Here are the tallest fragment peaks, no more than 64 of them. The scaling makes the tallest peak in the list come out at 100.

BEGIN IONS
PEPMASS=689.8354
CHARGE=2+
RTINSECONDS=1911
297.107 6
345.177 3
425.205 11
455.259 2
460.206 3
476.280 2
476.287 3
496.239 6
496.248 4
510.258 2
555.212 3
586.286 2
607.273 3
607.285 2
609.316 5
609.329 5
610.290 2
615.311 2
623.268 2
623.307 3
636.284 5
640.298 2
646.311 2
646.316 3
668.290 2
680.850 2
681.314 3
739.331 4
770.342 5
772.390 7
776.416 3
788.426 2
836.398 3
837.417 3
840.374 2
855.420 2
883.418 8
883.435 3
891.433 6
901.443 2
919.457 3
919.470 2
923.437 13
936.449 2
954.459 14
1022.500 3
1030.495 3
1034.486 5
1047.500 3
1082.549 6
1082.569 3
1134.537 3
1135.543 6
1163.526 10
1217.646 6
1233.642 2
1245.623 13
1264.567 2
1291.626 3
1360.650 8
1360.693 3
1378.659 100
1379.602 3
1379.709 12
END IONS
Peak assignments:
y2 +YN(deam): 297.107
y3 +K: 425.205
y4 +A: 496.239
y5 +L: 609.329
y6 +Y: 772.390
y7 +F: 919.457
y8 +D: 1034.486
y9 +E: 1163.526
y10 +K: 1291.626
y10^2: 646.316
b3 +SKE: 345.177
b4 +D: 460.206
b5 +F: 607.273
b6 +Y: 770.342
b7 +L: 883.418
b8 +A: 954.459
b9 +K: 1082.549
b10 +Y: 1245.623
b10^2: 623.307
b8-H2O: 936.449
p-NH3^2: 681.314
p: 1378.659
int. YLAK: 476.287
int. EDFY: 555.212
Candidate peptides:
1) SKEDFYLAKYN(deam) (near certain, 99%)
PTMs: deamidation on N11 | Chemical formula: C64H91N13O21 | Calculated mass: 1377.6452 Da | Error: +8.0 ppm | Bonds covered: 10 of 10 | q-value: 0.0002 | Protein: Endoribonuclease YbeY (ybeY, A0A3M7TCN4) | Location: 125-135 | Taxon: Chryseobacterium nematophagum | Neutral mass: 1377.656 Da

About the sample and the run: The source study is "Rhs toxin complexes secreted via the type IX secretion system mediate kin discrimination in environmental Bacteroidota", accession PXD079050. Source species: Chryseobacterium nematophagum. Conditions of this sample: material: culture supernatant (secreted proteins); time: overnight culture; extract: TCA precipitation. Digestion enzyme: trypsin. MS used: timsTOF HT.